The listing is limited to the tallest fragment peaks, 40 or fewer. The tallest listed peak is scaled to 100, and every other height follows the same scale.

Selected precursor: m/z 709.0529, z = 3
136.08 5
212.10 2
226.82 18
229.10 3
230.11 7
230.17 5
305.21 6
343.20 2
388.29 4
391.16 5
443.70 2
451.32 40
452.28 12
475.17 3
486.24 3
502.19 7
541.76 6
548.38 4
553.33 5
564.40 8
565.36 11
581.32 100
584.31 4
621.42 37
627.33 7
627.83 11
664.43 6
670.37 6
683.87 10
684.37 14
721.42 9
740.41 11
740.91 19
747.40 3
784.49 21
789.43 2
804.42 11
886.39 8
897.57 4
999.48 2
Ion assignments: y1 = 451.32 | y2 = 564.40 | y3 = 621.42 | y4 = 784.49 | y5 = 897.57 | b1 = 452.28 | b2 = 581.32 | b5 = 886.39 | b6 = 999.48 | a2 = 553.33 | int TQ-H2O = 212.10 | int TQ = 230.11 | int LTQ = 343.20 | Imm-Y = 136.08 | intact tag = 305.21
Top hit: (tmtpro)-FEPC(triox)GLTQLYGLK(tmtpro)
Certainty: 85%
Alternatives: other - 15%
Chemical formula: C84[13C]14H155N17[15N]4O28S; Mass error: -2.5 ppm; Bond coverage: 9 of 12; Order not shown by the fragments: P3-G5, T7-Q8

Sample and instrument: Digestion of the proteins employed trypsin. The mass spectrometer was Orbitrap Fusion Lumos.